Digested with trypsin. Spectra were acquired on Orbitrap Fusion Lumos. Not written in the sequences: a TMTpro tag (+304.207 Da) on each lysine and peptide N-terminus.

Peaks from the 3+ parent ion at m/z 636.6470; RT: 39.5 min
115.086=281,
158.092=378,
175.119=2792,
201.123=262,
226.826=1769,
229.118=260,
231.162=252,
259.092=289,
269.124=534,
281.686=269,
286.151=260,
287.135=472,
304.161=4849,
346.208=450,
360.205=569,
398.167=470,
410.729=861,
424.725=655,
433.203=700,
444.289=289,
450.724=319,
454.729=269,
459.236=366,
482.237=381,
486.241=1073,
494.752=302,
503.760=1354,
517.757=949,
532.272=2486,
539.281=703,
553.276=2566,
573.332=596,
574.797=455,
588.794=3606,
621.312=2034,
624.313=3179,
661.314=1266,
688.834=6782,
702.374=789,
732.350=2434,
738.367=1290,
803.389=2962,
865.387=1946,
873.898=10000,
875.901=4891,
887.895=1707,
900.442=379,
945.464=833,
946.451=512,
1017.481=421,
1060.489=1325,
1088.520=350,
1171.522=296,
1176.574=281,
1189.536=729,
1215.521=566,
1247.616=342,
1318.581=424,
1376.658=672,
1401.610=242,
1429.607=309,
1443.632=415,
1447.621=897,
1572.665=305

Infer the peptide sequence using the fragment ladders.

The 3+ precursor ion, m/z 636.6470, has neutral mass 1906.919 Da.

Reading the y ions from the C-terminus, with water plus a proton (19.018) as the start:
y1 175.119: +156.101 = R
y2 304.161: +129.042 = E
y3 433.203: +129.042 = E
y4 532.272: +99.069 = V
y5 661.314: +129.042 = E
y6 732.350: +71.036 = A
y7 803.389: +71.039 = A
y9 945.464: +142.075 = perhaps A + A
y10 1060.489: +115.025 = perhaps D
y11 1189.536: +129.047 = E
y12 1318.581: +129.045 = E
y13 1447.621: +129.040 = E
Remainder from the last y ion to MH+: 460.31 = R with the terminal +304.21

b ladder from the N-terminus, baseline proton = 1.007:
b? 1176.574: +1175.567 = residues not identified by this step
b? 1247.616: +71.042 = A
b? 1376.658: +129.042 = E

Partial sequence: REEE[115.025 Da][142.075 Da]AAEVEER.

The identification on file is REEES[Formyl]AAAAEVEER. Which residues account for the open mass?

The gap of 115.025 is S[Formyl], calculated 115.027.
The gap of 142.075 is AA, calculated 142.074.
The whole peptide comes to 1906.919 Da, against 1906.919 measured.

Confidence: strong
Matched peaks: 175.119 (y_1), 304.161 (y_2), 433.203 (y_3), 532.272 (y_4), 661.314 (y_5), 732.350 (y_6), 803.389 (y_7), 945.464 (y_9), 1060.489 (y_10), 1189.536 (y_11), 1318.581 (y_12), 1447.621 (y_13), 231.162 (b_1^2), 360.205 (b_3^2), 424.725 (b_4^2), 482.237 (b_5^2), 517.757 (b_6^2), 553.276 (b_7^2), 1176.574 (b_8), 588.794 (b_8^2), 1247.616 (b_9), 624.313 (b_9^2), 1376.658 (b_10), 688.834 (b_10^2), 738.367 (b_11^2), 158.092 (y_1-17), 286.151 (y_2-18), 287.135 (y_2-17), 1171.522 (y_11-18), 1429.607 (y_13-18), 573.332 (b_2-17), 702.374 (b_3-17), 946.451 (b_5-17), 1017.481 (b_6-17), 1088.520 (b_7-17), 201.123 (int EV-28), 229.118 (int EV), 259.092 (int EE)